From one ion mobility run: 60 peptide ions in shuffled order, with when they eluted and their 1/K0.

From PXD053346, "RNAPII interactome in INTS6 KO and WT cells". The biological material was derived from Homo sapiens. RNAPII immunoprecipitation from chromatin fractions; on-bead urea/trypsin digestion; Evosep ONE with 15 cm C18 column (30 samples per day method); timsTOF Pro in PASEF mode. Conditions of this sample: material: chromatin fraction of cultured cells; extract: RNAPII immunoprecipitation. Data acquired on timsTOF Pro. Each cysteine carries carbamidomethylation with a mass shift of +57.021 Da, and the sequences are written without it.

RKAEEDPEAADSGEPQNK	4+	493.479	6.1	0.790
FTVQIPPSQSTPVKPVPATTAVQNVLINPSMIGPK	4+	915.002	38.6	1.125
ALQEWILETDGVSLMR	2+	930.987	41.4	1.110
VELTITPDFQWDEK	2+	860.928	35.9	1.053
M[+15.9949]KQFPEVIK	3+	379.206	15.9	0.729
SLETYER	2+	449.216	11.5	0.778
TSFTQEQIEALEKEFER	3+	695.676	36.2	0.918
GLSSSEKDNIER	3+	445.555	8.8	0.738
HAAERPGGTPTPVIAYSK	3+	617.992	14.0	0.875
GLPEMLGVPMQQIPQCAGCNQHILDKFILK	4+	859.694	40.2	0.970
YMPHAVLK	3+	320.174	13.5	0.708
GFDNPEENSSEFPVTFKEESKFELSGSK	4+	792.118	29.1	0.954
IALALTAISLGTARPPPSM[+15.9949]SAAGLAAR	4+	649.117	34.6	0.934
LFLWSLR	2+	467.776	36.9	0.818
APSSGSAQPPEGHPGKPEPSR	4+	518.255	7.2	0.821
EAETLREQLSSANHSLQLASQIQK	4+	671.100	27.1	0.887
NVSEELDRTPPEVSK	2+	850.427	16.1	1.030
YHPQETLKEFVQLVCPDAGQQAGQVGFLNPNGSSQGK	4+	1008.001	39.4	0.923
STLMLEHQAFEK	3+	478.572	19.7	0.791
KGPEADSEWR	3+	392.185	10.1	0.692
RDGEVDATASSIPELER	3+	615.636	21.0	0.798
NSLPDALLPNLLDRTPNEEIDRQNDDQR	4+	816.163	34.0	0.939
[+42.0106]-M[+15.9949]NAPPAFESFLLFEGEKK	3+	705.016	42.6	1.001
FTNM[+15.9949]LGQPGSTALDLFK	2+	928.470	35.8	1.103
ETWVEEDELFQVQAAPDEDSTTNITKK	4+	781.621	31.7	0.971
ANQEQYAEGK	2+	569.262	6.6	0.849
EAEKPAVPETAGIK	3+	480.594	13.8	0.823
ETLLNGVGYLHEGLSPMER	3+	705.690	31.9	0.916
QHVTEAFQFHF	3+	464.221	30.0	0.750
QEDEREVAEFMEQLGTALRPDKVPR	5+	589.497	39.6	0.857
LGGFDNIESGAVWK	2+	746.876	31.2	0.996
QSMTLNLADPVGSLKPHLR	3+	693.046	29.4	0.902
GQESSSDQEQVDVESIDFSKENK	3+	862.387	21.1	1.024
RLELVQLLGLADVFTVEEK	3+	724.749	42.8	0.976
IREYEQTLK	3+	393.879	10.9	0.711
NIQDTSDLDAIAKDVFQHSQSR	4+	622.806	34.0	0.850
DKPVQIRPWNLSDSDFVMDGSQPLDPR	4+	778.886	33.8	0.950
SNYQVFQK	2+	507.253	15.2	0.817
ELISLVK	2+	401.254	24.9	0.746
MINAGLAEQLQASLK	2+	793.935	33.3	1.035
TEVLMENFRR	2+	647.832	19.7	0.933
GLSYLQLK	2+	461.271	25.2	0.811
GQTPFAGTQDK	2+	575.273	11.9	0.863
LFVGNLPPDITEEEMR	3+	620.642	33.6	0.824
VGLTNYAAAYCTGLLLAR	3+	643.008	38.0	0.917
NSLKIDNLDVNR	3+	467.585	19.0	0.770
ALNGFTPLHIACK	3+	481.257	25.3	0.741
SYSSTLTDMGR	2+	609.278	18.7	0.903
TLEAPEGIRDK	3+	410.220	13.5	0.749
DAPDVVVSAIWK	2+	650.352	35.5	0.968
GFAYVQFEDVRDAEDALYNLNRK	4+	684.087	37.4	0.900
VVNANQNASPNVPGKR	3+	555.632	9.1	0.807
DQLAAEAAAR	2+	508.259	12.4	0.809
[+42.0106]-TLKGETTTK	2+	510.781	8.8	0.813
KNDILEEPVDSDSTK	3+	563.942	15.8	0.778
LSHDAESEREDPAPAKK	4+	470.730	5.7	0.770
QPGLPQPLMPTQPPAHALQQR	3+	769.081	26.4	0.899
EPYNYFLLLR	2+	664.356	39.7	0.950
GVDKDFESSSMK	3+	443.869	12.4	0.759
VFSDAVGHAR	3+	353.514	10.8	0.708